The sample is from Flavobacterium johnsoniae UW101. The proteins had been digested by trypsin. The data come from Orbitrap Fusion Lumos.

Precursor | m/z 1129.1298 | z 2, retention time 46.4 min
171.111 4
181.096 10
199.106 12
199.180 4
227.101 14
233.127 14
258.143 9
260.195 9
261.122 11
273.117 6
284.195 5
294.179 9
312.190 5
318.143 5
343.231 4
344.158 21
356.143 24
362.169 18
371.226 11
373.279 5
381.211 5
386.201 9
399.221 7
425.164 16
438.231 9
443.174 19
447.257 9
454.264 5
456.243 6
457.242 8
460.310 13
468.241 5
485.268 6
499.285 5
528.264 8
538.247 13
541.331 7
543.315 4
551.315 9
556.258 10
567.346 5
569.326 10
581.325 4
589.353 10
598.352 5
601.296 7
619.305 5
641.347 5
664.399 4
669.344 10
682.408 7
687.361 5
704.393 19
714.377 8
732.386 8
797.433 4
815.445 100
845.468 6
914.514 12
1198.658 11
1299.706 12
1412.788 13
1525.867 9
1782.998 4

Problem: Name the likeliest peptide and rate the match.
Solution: YPTISGIILTGNIVPEESILK (99%)

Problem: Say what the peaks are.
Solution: y2 (260.195), y3 (373.279), y4 (460.310), y5 (589.353), y7 (815.445), y8 (914.514), y11 (1198.658), y12 (1299.706), y13 (1412.788), y14 (1525.867), y17 (1782.998), b2 (261.122), b3 (362.169), b6 (619.305), b7 (732.386), b8 (845.468), y7-H2O (797.433), y12-H2O++ (641.347), b3-H2O (344.158), b4-H2O (457.242), b6-H2O (601.296), b7-H2O (714.377), a2 (233.127), a7 (704.393), internal GI (171.111), internal PT-H2O (181.096), internal PT (199.106), internal PE (227.101), internal ISG (258.143), internal TGN (273.117), internal GII (284.195), internal PTI-H2O (294.179), internal PTI (312.190), internal PEE (356.143), internal ISGI (371.226), internal LTGN (386.201), internal PTIS (399.221), internal PEES (443.174), internal PTISG (456.243), internal PEESI (556.258), internal PTISGI (569.326), internal PEESIL (669.344)

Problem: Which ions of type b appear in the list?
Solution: b2, b3, b6, b7 and b8.

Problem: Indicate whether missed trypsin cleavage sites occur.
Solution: Missed sites: 0.

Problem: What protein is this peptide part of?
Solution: Phosphate acetyltransferase (Fjoh_3529, A5FE25), residues 280 to 300.

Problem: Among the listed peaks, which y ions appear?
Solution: y2, y3, y4, y5, y7, y8, y11, y12, y13, y14 and y17.